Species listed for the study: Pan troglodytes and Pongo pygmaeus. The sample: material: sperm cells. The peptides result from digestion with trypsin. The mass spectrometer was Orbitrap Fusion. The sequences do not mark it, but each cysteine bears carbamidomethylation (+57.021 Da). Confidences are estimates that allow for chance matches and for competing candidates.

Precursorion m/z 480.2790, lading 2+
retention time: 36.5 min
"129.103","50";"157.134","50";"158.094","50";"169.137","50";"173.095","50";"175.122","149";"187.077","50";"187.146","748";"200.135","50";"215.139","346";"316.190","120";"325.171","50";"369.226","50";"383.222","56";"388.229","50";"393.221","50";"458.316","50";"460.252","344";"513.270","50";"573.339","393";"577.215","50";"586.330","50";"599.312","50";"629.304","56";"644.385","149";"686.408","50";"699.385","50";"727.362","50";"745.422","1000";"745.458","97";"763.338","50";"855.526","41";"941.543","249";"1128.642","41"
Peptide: TLTALGLDR (near certain, 99%)
PTMs: none
Formula: C41H74N12O14
Precursor mass error: -1.4 ppm
Share of listed intensity explained: 70%
Bonds covered: 5 of 8
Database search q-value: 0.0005
Neutral mass: 958.543 Da
Stretches of unproven order: T1-L2, G6-D8
Interpreted peaks: y1-NH3 158.094 | internal TA 173.095 | y1 175.122 | a2 187.146 | b2 215.139 | b3 316.190 | y4 460.252 | y5 573.339 | y6 644.385 | y7 745.422